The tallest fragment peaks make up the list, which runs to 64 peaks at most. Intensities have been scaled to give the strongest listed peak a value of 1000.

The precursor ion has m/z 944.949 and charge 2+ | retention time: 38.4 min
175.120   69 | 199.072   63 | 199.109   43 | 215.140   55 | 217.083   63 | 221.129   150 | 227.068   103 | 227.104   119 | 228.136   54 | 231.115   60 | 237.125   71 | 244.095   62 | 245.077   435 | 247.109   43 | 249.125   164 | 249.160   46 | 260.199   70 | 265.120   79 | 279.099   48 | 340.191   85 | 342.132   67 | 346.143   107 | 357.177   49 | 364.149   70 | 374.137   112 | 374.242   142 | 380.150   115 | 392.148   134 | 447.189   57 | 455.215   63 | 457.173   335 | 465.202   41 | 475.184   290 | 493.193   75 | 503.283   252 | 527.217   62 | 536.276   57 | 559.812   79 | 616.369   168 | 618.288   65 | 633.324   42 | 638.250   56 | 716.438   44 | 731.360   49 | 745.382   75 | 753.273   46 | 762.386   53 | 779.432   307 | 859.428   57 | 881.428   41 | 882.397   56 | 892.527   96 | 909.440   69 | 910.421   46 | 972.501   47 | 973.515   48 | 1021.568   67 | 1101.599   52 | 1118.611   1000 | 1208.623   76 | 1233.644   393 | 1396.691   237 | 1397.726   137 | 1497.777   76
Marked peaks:
1118.611	y9
245.077	b2
1233.644	y10
779.432	y6
475.184	b4-H2O
503.283	y4
1396.691	y11
616.369	y5
249.125	int. FT
221.129	int. FT-CO
374.242	y3
392.148	b3
227.104	int. PE
380.150	int. TYD
374.137	b3-H2O
227.068	b2-H2O
892.527	y7
340.191	int. PEI
265.120	int. TY
559.812	y9^2
1497.777	y12
493.193	b4
745.382	int. PEIYIE
237.125	int. TY-CO
364.149	a3
260.199	y2
1021.568	y8
342.132	int. DPE
455.215	int. DPEI
217.083	a2
244.095	int. EN
527.217	int. DFTY
231.115	int. FT-H2O
638.250	b5-H2O
228.136	int. NL
1101.599	y9-NH3
357.177	int. IEN
279.099	int. YD
753.273	b6-H2O
247.109	int. TY-H2O
199.109	int. PE-CO
465.202	a4
Sequences that fit:
1. EDFTYDPEIYIENLK | 99%
PTMs: none
Molecular formula: C87H125N17O30
Matched intensity: 78%
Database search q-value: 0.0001
Neutral mass: 1887.883 Da
Order not shown by the fragments: E1-D2, L14-K15

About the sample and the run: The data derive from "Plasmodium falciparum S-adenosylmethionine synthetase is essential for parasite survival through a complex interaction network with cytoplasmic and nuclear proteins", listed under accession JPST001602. Sample conditions: organism: Plasmodium falciparum; strain: NF54; extract: streptavidin pull-down of biotinylated proteins; method: nanoLC-MS/MS Orbitrap Exploris 480 DDA positive mode. The proteins had been digested by trypsin. Precursor fragmentation: HCD.